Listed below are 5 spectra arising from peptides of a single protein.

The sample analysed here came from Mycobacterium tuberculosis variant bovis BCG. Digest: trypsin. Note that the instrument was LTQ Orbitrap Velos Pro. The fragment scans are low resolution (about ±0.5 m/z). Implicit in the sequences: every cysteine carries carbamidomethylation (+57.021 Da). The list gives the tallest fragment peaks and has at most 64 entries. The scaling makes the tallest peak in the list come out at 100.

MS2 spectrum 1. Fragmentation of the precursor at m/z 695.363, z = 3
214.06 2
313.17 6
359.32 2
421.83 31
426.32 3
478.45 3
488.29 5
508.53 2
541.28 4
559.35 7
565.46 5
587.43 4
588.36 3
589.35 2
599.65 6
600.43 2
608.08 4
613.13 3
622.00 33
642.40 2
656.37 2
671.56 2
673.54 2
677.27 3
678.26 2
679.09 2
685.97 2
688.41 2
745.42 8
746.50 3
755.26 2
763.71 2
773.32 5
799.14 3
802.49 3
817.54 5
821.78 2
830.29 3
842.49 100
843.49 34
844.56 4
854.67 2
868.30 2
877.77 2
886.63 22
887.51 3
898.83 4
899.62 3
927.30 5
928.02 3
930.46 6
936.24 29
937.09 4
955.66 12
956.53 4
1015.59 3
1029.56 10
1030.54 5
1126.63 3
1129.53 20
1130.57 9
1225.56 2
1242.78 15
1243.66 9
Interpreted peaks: 359.32 is y3 +ALR | 488.29 is y4 +E | 559.35 is y5 +A | 688.41 is y6 +E | 745.42 is y7 +G | 842.49 is y8 +P | 421.83 is y8^2+ | 478.45 is y9^2+ +L | 656.37 is y12^2+ +IEN | 936.24 is y17^2+ | 214.06 is b2 +NV | 313.17 is b3 +V | 426.32 is b4 +L | 642.40 is b6 +DT | 773.32 is b7 +M | 1015.59 is b9 +IE | 1129.53 is b10 +N | 565.46 is b10^2+ | 1242.78 is b11 +L | 622.00 is b11^2+ | 799.14 is b15^2+ | 886.63 is y16^2+ or b8 | 955.66 is y9 or b18^2+ | 746.50 is y7 isotope | 843.49 is y8 isotope | 1130.57 is b10 isotope | 1243.66 is b11 isotope
Rank 1: NVVLDTMIENLPGEAEALR, 99%

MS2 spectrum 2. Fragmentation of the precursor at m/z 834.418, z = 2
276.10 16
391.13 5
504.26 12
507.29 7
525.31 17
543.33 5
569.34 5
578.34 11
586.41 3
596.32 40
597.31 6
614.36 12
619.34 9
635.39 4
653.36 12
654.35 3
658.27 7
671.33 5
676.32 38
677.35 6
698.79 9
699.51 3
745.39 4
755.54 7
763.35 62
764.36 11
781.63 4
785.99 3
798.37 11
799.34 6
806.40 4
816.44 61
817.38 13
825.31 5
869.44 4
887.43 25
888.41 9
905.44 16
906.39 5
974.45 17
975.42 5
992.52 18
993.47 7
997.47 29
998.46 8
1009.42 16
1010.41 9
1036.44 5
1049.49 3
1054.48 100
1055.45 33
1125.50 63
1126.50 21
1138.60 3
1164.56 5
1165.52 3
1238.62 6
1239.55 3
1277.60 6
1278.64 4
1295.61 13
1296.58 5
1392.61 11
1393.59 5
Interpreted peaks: 276.10 is y2 +TR | 391.13 is y3 +D | 504.26 is y4 +L | 619.34 is y5 +D | 676.32 is y6 +G | 763.35 is y7 +S | 997.47 is y9 +YA | 1054.48 is y10 +G | 1125.50 is y11 +A | 1238.62 is y12 +L | 1295.61 is y13 +G | 698.79 is y14^2+ +T | 755.54 is y15^2+ +L | 543.33 is b6 | 614.36 is b7 +A | 671.33 is b8 +G | 905.44 is b10 +YA | 992.52 is b11 +S | 1049.49 is b12 +G | 1164.56 is b13 +D | 1392.61 is b15 +LD | 658.27 is y6-18 | 745.39 is y7-18 | 1036.44 is y10-18 | 525.31 is b6-18 | 596.32 is b7-18 | 653.36 is b8-18 | 816.44 is b9-18 | 887.43 is b10-18 | 974.45 is b11-18 | 586.41 is a7 | 825.31 is precursor-18^2+ | 677.35 is y6 isotope | 764.36 is y7 isotope | 888.41 is b10-18 isotope | 906.39 is b10 isotope | 975.42 is b11-18 isotope | 993.47 is b11 isotope | 998.46 is y9 isotope | 1055.45 is y10 isotope | 1126.50 is y11 isotope | 1165.52 is b13 isotope | 1239.55 is y12 isotope | 1296.58 is y13 isotope | 1393.59 is b15 isotope
Rank 1: GTLTGLAGYASGDLDTR, 99%

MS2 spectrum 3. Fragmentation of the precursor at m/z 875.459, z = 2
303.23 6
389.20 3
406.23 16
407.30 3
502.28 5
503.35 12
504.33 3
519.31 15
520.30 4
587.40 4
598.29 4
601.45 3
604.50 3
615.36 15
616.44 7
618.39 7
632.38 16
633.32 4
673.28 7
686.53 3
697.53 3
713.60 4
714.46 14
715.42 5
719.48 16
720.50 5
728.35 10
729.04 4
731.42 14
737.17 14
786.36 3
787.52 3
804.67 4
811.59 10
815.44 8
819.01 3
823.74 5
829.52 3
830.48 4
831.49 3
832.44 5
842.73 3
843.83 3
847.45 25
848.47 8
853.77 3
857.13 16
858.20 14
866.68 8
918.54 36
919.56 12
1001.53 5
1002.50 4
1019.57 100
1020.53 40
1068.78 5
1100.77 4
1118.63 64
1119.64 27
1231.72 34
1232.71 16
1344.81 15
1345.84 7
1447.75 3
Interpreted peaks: 303.23 is y2 +KR | 503.35 is y4 +AE | 618.39 is y5 +D | 719.48 is y6 +T | 847.45 is y7 +Q | 918.54 is y8 +A | 1019.57 is y9 +T | 1118.63 is y10 +V | 1231.72 is y11 +L | 1344.81 is y12 +L | 737.17 is y13^2+ +Q | 406.23 is b3 +NYQ | 519.31 is b4 +L | 632.38 is b5 +L | 731.42 is b6 +V | 832.44 is b7 +T | 1447.75 is b13 | 829.52 is y7-18 | 830.48 is y7-17 | 1001.53 is y9-18 | 389.20 is b3-17 | 502.28 is b4-17 | 615.36 is b5-17 | 714.46 is b6-17 | 815.44 is b7-17 | 604.50 is a5 | 866.68 is precursor-18^2+ | 407.30 is b3 isotope | 504.33 is y4 isotope | 520.30 is b4 isotope | 633.32 is b5 isotope | 715.42 is b6-17 isotope | 720.50 is y6 isotope | 848.47 is y7 isotope | 919.56 is y8 isotope | 1020.53 is y9 isotope | 1119.64 is y10 isotope | 1232.71 is y11 isotope | 1345.84 is y12 isotope
Rank 1: NYQLLVTAQTDAEKR, 99%

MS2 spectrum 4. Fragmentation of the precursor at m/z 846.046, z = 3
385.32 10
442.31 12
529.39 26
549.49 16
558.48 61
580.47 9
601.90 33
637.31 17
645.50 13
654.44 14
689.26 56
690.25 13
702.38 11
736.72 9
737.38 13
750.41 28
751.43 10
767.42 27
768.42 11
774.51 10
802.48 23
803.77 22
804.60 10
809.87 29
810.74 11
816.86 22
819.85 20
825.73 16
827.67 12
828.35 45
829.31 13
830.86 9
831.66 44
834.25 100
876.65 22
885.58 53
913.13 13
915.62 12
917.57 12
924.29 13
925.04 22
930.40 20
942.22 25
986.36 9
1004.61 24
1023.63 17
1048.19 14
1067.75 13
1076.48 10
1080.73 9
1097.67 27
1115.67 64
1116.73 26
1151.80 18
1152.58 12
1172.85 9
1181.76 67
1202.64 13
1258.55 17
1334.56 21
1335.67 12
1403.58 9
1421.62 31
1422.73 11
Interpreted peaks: 385.32 is y3 +PLR | 442.31 is y4 +G | 529.39 is y5 +S | 802.48 is y7 +LC | 917.57 is y8 +D | 1115.67 is y10 +PT | 558.48 is y10^2+ | 1202.64 is y11 +S | 601.90 is y11^2+ | 645.50 is y12^2+ +S | 803.77 is y15^2+ +DDS | 885.58 is y16^2+ +Y | 942.22 is y17^2+ +I | 1023.63 is y18^2+ +Y | 1080.73 is y19^2+ +N | 1151.80 is y21^2+ +AA | 654.44 is b6 | 767.42 is b7 +I | 930.40 is b8 +Y | 1334.56 is b12 | 1421.62 is b13 +S | 1004.61 is b18^2+ | 1048.19 is b19^2+ +S | 1076.48 is b20^2+ +G | 1181.76 is b22^2+ +PL | 637.31 is b6-17 | 750.41 is b7-17 | 1403.58 is b13-18 | 702.38 is b13-18^2+ | 915.62 is b17-18^2+ | 689.26 is y6 or y13^2+ | 751.43 is b7-17 isotope | 768.42 is b7 isotope | 1116.73 is y10 isotope | 1335.67 is b12 isotope | 1422.73 is b13 isotope
Rank 1: YAAANYIYDDSSSPTDLCSGPLR, 99%

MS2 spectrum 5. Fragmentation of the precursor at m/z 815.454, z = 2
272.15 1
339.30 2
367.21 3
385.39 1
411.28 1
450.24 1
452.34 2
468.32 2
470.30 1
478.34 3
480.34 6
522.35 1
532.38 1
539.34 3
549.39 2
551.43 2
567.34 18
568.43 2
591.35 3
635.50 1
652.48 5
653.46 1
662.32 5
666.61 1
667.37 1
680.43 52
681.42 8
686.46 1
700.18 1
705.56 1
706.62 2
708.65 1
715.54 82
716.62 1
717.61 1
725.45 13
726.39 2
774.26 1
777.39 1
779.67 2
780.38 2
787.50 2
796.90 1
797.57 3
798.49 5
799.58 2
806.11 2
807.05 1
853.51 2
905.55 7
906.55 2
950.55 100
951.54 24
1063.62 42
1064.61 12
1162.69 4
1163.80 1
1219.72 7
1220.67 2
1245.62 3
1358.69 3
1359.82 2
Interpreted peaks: 725.45 is y6 | 950.55 is y8 +PQ | 1063.62 is y9 +L | 1162.69 is y10 +V | 1219.72 is y11 +G | 715.54 is y13^2+ +PL | 567.34 is b6 | 680.43 is b7 +L | 905.55 is b9 +PQ | 1245.62 is b12 +PNE | 1358.69 is b13 +L | 367.21 is y3-18 | 662.32 is b7-18 | 539.34 is a6 | 652.48 is a7 | 568.43 is b6 isotope | 681.42 is b7 isotope | 726.39 is y6 isotope | 906.55 is b9 isotope | 951.54 is y8 isotope | 1064.61 is y9 isotope | 1163.80 is y10 isotope | 1220.67 is y11 isotope | 1359.82 is b13 isotope
Rank 1: AEPLGVLPQPNELPR, 99%

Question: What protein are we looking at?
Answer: Murein polymerase (ponA2, A0A5R1Z6W3).

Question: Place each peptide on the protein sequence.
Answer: GTLTGLAGYASGDLDTR (115-131), NYQLLVTAQTDAEKR (143-157), NVVLDTMIENLPGEAEALR (250-268), AEPLGVLPQPNELPR (272-286), YAAANYIYDDSSSPTDLCSGPLR (632-654).

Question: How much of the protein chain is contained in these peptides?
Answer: The peptides cover 89 of the 810 residues, i.e. 11%.